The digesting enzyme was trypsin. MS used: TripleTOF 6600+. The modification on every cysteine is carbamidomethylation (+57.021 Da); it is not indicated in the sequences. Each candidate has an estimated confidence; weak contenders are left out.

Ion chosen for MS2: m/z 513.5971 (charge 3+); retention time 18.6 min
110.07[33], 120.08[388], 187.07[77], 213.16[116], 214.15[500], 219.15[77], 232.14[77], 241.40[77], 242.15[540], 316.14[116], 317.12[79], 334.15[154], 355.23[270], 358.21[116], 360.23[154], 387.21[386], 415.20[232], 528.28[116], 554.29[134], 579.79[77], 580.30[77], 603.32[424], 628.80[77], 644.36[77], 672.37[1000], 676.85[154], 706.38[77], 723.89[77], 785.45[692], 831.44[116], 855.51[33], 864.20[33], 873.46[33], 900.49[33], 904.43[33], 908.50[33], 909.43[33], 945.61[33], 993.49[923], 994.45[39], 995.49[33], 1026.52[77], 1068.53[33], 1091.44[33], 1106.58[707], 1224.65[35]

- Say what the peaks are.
    232.14 y2 +GR
  644.36 y5 +HFK
  358.21 y6 2+ +A
  993.49 y8 +YD
  1106.58 y9 +I
  603.32 y10 2+ +V
  676.85 y11 2+ +F
  187.07 b2 +EG
  415.20 b4-H2O
  528.28 b5-H2O
  360.23 int(FVI)
  120.08 immonium F

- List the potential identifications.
  EGFVIYDAHFKGR
Confidence in the match: 0.99
Alternative assignments: nothing close

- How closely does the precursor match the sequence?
  +1.1 ppm, based on a calculated m/z of 513.5965.